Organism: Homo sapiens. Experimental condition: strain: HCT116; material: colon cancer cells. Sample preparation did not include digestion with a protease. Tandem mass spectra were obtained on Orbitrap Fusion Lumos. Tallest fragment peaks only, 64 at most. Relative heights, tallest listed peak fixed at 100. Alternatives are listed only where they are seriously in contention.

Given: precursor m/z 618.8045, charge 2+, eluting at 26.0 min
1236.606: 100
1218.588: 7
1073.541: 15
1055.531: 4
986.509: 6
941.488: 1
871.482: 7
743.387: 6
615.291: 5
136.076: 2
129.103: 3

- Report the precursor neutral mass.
  The calculation (m/z − 1.00728) × 2 returns 1235.594 Da.

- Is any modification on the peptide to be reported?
  None to report.

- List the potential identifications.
  #1 YSDKKYRNY [0.99]

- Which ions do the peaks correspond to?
  615.291 [y(4)]; 743.387 [y(5)]; 871.482 [y(6)]; 986.509 [y(7)]; 1073.541 [y(8)]; 941.488 [b(7)]; 1055.531 [b(8)]; 1236.606 [precursor]; 136.076 [immonium Y]

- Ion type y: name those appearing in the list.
  y4, y5, y6, y7 and y8.

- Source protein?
  Sphingosine-1-phosphate lyase 1 (SGPL1, O95470), residues 366 to 374.